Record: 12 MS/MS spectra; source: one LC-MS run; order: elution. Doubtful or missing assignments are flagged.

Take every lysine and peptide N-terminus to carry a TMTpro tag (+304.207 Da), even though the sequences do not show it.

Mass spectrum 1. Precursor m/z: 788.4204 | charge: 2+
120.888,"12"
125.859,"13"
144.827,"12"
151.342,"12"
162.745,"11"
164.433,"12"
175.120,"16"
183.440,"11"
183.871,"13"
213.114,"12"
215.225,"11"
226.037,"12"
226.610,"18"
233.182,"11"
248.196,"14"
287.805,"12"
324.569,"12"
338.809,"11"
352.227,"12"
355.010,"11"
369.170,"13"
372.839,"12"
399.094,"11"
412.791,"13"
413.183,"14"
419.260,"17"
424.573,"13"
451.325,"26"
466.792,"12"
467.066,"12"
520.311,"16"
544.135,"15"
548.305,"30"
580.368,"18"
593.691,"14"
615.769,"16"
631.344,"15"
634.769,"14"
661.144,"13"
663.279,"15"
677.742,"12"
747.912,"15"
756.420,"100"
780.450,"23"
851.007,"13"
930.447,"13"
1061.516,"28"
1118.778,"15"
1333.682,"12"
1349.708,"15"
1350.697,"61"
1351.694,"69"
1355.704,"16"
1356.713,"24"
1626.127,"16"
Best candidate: NEM[Oxidation]TAEEK - 0.75
Measured neutral mass: 1574.826 Da
Matched peaks: {"756.420": "precursor-CH4SO^2", "548.305": "b2", "1061.516": "b7-CH4SO", "451.325": "y1", "780.450": "y4", "580.368": "y2", "419.260": "b1", "520.311": "a2", "631.344": "b3-CH4SO"}

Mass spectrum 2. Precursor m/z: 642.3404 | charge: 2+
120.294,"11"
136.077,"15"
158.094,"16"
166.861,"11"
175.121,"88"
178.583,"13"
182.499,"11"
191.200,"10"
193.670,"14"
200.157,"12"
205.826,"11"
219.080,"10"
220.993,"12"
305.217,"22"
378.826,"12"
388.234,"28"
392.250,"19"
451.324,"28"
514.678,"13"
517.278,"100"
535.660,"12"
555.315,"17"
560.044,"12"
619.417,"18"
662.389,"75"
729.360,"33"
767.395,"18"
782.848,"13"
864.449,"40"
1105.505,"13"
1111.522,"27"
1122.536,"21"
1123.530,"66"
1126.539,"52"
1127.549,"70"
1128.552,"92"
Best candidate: SYPDENVR - 0.70
Measured neutral mass: 1282.666 Da
Matched peaks: {"517.278": "y4", "175.121": "y1", "729.360": "y6", "388.234": "y3", "305.217": "whole tag", "392.250": "b1", "767.395": "b4", "555.315": "b2", "158.094": "y1-NH3", "136.077": "imm(Y)"}

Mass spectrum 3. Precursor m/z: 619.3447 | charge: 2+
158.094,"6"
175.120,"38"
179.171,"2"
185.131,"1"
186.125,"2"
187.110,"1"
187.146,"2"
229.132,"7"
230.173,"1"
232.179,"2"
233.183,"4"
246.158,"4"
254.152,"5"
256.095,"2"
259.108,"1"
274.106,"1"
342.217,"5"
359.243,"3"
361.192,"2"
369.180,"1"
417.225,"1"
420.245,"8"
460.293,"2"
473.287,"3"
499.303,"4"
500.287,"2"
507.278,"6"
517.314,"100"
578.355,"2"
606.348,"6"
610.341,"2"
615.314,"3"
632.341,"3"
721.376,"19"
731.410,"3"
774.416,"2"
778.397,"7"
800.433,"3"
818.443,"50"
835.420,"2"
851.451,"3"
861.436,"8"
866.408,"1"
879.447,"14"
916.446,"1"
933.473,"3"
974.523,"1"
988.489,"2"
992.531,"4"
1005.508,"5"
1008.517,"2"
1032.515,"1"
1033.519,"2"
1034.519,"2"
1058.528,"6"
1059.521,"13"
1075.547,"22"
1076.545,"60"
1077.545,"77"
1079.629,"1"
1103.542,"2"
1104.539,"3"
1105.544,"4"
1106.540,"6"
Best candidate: DSTSLSPAR - 0.30
Measured neutral mass: 1236.675 Da
Matched peaks: {"818.443": "y8", "175.120": "y1", "420.245": "b1", "229.132": "y2-NH3", "158.094": "y1-NH3", "507.278": "b2", "246.158": "y2", "992.531": "b7", "800.433": "y8-H2O", "731.410": "y7", "610.341": "precursor-H2O^2", "974.523": "b7-H2O"}

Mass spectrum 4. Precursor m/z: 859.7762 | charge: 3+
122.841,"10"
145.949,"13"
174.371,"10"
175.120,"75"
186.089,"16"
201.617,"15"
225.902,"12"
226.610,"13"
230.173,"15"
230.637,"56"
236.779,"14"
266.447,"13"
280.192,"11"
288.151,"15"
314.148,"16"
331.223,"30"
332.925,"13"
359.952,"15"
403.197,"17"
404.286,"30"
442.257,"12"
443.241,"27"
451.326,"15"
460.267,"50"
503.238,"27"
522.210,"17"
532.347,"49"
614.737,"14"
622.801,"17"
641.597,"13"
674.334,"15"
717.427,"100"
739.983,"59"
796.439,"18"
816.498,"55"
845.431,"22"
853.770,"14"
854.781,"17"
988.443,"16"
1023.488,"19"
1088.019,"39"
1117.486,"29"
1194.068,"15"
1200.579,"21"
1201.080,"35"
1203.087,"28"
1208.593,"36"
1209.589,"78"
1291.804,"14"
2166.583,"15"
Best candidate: VQGQVSQQGQVEAEETDERR - 0.98
Molecular formula: C98[13C]7H174N32[15N]2O41
Share of listed intensity explained: 50%
Protein match: Leukocyte receptor cluster member 1 homolog (Leng1, Q9DB98)
Measured neutral mass: 2576.307 Da
Matched peaks: {"717.427": "b4", "175.120": "y1", "230.637": "y3^2", "816.498": "b5", "460.267": "y3", "532.347": "b2", "404.286": "b1", "331.223": "y2", "1117.486": "y9-NH3", "443.241": "y3-NH3", "503.238": "y8^2", "1023.488": "y18^2", "403.197": "y6^2", "988.443": "y8-NH3", "186.089": "internal-QG", "314.148": "internal-QGQ", "288.151": "y4^2", "853.770": "precursor-H2O^3", "442.257": "y3-H2O"}

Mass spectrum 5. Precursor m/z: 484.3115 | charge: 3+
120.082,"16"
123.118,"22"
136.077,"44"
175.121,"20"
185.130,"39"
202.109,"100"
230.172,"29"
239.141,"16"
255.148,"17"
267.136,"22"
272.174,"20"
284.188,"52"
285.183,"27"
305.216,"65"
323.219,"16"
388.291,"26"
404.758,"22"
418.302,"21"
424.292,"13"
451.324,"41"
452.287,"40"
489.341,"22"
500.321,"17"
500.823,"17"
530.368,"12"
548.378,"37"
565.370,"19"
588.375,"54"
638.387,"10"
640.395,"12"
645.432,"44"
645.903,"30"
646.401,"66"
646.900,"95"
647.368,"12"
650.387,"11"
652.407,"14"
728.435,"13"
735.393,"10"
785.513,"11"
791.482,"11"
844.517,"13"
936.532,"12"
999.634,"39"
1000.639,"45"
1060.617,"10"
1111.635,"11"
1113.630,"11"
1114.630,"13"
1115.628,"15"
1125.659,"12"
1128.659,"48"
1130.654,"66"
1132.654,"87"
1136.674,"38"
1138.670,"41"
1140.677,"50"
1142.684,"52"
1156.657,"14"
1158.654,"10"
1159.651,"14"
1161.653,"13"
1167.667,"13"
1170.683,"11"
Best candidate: FPTPKPR - 0.60
Measured neutral mass: 1449.913 Da
Matched peaks: {"305.216": "whole tag", "1000.639": "y6 13C", "452.287": "b1", "999.634": "y6", "272.174": "y2", "175.121": "y1", "500.823": "y6^2 13C", "255.148": "y2-NH3", "500.321": "y6^2", "120.082": "imm(F)", "424.292": "a1", "650.387": "b3"}

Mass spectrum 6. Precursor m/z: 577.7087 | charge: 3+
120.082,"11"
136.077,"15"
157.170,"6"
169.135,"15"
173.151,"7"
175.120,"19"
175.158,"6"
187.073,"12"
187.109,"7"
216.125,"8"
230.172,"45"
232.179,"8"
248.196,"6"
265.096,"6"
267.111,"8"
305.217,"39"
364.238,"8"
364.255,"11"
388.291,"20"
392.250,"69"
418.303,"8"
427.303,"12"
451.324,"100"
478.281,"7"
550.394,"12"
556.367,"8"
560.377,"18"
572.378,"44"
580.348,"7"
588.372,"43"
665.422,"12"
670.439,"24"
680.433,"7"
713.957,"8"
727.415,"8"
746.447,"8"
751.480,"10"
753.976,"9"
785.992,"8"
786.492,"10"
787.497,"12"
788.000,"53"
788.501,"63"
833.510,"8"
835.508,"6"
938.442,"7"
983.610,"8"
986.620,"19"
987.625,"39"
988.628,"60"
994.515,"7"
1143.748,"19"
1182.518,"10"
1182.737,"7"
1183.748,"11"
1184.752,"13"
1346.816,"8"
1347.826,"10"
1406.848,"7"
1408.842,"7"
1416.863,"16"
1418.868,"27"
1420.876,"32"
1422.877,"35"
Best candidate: unidentified
Measured neutral mass: 1730.104 Da

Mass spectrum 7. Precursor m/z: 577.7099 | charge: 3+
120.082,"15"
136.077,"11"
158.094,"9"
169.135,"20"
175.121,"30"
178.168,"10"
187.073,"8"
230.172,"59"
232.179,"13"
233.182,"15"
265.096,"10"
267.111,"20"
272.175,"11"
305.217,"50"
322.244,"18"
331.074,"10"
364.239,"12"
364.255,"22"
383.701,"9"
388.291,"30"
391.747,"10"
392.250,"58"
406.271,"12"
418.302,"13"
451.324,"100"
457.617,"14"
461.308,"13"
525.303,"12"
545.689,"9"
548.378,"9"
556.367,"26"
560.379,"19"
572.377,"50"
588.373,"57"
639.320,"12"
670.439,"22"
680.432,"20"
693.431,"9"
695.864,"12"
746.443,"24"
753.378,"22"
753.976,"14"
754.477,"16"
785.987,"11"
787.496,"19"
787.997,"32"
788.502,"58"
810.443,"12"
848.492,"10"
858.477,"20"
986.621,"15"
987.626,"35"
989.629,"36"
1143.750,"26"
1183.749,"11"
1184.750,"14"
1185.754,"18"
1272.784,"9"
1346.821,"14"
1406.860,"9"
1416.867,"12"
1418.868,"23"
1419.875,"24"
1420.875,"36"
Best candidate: SPVPYKK - 0.30
Measured neutral mass: 1730.108 Da
Matched peaks: {"451.324": "y1", "392.250": "b1", "588.373": "b3", "572.377": "y4^2", "305.217": "whole tag", "1143.750": "y4", "670.439": "y6^2", "364.255": "a1", "560.379": "a3", "461.308": "a2", "136.077": "imm(Y)", "848.492": "b5", "693.431": "internal-PYK"}

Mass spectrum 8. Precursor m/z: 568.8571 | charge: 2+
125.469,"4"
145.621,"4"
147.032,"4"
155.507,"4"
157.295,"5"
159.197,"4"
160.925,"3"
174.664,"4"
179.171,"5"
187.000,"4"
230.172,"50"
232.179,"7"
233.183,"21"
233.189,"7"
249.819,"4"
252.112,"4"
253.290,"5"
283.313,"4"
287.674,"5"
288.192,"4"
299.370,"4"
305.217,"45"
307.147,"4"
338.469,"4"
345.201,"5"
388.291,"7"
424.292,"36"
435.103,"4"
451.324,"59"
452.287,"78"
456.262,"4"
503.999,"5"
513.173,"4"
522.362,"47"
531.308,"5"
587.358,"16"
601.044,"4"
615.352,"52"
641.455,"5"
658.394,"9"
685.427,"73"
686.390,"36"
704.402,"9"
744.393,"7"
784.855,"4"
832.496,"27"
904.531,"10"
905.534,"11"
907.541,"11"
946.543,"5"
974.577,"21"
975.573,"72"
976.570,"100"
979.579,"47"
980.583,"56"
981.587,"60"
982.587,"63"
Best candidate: unknown
Measured neutral mass: 1135.700 Da

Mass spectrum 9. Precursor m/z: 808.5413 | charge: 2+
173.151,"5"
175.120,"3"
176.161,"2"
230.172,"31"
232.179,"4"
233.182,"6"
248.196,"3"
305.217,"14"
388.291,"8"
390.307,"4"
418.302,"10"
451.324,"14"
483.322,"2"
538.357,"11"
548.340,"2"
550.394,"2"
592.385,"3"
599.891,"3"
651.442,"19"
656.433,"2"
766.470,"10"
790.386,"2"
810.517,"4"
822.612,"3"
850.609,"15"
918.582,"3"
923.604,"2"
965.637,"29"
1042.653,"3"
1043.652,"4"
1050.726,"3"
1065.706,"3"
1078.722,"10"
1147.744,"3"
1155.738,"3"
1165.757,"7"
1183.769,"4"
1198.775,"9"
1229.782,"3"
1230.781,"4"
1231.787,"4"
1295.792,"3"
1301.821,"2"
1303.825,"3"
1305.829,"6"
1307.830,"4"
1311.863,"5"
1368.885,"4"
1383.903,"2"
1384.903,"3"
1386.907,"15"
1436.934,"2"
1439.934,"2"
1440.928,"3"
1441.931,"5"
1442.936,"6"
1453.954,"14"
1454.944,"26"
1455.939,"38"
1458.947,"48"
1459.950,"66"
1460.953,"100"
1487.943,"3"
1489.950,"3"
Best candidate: IKDILIHR - 0.45
Measured neutral mass: 1615.068 Da
Matched peaks: {"965.637": "b3", "651.442": "y5", "850.609": "b2", "305.217": "whole tag", "538.357": "y4", "766.470": "y6", "418.302": "b1", "1078.722": "b4", "1198.775": "y7", "390.307": "a1", "175.120": "y1", "1050.726": "a4", "599.891": "y7^2", "822.612": "a2"}

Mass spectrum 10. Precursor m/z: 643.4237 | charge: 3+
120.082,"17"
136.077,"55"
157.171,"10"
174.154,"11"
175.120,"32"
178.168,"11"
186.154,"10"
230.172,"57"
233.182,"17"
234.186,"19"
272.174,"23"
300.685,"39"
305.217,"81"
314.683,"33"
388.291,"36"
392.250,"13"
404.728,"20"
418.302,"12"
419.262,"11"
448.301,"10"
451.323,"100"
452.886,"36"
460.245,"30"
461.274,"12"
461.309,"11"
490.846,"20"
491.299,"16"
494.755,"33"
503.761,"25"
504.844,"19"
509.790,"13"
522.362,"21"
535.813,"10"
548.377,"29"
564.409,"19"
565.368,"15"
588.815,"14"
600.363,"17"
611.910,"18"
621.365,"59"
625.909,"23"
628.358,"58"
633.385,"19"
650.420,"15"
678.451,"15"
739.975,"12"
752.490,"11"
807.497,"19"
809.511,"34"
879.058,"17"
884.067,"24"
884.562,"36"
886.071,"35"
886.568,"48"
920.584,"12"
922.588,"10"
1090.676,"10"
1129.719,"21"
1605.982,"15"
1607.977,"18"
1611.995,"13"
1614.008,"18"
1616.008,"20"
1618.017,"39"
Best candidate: TKGILELNK - 0.90
Molecular formula: C69[13C]21H157N15[15N]6O23
Share of listed intensity explained: 19%
Protein match: Serine/threonine-protein kinase SIK2 (Sik2, Q8CFH6)
Measured neutral mass: 1927.249 Da
Matched peaks: {"451.323": "y1", "305.217": "whole tag", "625.909": "b6^2", "504.844": "b4^2", "807.497": "y4", "565.368": "y2", "678.451": "y3", "920.584": "y5", "448.301": "b3^2"}

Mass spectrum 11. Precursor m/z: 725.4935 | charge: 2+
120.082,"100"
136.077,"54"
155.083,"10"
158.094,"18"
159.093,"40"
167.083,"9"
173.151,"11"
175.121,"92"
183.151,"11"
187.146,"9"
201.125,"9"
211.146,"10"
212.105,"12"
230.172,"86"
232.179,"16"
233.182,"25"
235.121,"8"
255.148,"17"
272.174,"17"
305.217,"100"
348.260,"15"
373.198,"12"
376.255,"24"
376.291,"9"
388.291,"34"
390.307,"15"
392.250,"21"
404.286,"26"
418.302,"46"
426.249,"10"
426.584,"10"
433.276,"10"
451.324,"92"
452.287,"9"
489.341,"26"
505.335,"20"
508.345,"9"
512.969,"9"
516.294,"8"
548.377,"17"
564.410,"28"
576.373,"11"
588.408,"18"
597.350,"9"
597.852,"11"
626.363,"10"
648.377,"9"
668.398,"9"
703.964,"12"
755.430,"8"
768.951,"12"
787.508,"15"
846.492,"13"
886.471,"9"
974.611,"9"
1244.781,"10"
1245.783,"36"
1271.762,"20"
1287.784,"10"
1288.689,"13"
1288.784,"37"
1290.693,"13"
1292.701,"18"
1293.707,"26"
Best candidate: ALVAQVIK - 0.70
Measured neutral mass: 1448.972 Da
Matched peaks: {"305.217": "whole tag", "451.324": "y1", "564.410": "y2", "489.341": "b2", "376.255": "b1", "588.408": "b3", "787.508": "b5", "348.260": "a1"}

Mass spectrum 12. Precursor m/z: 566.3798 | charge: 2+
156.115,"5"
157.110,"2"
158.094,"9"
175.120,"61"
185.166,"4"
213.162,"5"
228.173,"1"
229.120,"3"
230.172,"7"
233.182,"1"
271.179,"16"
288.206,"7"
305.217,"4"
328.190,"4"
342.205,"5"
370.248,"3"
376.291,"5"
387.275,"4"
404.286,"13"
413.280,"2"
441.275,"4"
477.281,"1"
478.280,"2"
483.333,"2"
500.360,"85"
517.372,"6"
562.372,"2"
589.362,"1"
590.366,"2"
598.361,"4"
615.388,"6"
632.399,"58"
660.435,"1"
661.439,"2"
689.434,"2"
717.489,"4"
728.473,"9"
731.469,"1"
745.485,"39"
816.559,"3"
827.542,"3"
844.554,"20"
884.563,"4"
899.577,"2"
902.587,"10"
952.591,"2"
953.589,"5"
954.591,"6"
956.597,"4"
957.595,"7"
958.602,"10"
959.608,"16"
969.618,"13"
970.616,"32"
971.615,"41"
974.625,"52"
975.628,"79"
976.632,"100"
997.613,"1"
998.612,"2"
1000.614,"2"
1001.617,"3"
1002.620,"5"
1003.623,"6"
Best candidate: VLDLVLR - 0.90
Molecular formula: C46[13C]7H95N11[15N]2O13
Share of listed intensity explained: 47%
Protein match: Clustered mitochondria protein homolog (Cluh, Q5SW19)
Measured neutral mass: 1130.745 Da
Matched peaks: {"500.360": "y4", "175.120": "y1", "632.399": "b3", "745.485": "b4", "844.554": "b5", "271.179": "y2-NH3", "404.286": "b1", "728.473": "y6", "158.094": "y1-NH3", "288.206": "y2", "615.388": "y5", "517.372": "b2", "376.291": "a1", "342.205": "internal-LDL", "213.162": "internal-LV", "441.275": "internal-LDLV", "387.275": "y3", "305.217": "whole tag", "185.166": "internal-LV-CO", "328.190": "internal-DLV", "598.361": "y5-NH3", "717.489": "a4", "229.120": "internal-LD", "370.248": "y3-NH3", "816.559": "a5", "483.333": "y4-NH3", "157.110": "y1-H2O"}

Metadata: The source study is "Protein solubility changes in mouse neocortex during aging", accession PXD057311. Source species: Mus musculus. Recorded for this sample: run type: fraction series; material: neocortex; fraction: basic pH fraction 30. The proteins had been digested by trypsin. Instrument and fragmentation method: Orbitrap Exploris 480, HCD.